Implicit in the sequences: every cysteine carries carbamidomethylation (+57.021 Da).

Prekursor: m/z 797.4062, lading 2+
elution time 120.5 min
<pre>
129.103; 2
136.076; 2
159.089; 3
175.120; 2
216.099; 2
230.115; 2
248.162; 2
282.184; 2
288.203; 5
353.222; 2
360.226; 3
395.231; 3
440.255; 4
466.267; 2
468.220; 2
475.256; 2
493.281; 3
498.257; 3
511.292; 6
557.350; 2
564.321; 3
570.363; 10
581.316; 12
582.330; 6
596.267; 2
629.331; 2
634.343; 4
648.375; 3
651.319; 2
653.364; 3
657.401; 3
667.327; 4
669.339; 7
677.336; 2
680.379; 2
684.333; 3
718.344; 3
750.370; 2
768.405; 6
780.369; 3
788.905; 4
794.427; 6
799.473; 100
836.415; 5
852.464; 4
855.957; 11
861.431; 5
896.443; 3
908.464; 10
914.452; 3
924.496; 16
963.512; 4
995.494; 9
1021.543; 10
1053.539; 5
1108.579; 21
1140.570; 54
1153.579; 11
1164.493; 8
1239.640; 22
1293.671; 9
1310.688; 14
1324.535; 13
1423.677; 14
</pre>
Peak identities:
248.162  y2
395.231  y3
581.316  y4
680.379  y5
794.427  y6
908.464  y7
1021.543  y8
1108.579  y9
1293.671  y11
230.115  b2
914.452  b9
129.103  y1-H2O
468.220  b5-H2O
896.443  b9-H2O
995.494  b10-H2O
788.905  prec-NH3²⁺
159.089  W immonium
First choice: QTAGQSLNNVWFTK, firm
Molecular formula: C71H108N20O22
Theoretical neutral mass: 1592.7947 Da
Precursor error: +2.0 ppm
Matched intensity: 21%
Neutral mass: 1592.798 Da
Stretches of unproven order: Q1-T2, G4-Q5, T13-K14

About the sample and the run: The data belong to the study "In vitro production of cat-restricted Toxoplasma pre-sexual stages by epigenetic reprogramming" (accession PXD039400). The study's record names Homo sapiens and Toxoplasma gondii RH. Experimental condition: strain: RH AP2XII-1 mAID / AP2XI-2 mAID; material: infected human foreskin fibroblast cells; genotype: AP2XII-1 and AP2XI-2 conditional double knockdown (auxin-inducible degron); treatment: indole-3-acetic acid (AP2 depletion); time: 48 h; medium: DMEM with 10% fetal bovine serum. Digestion was done with trypsin. The experiment used Q Exactive HF as its mass spectrometer.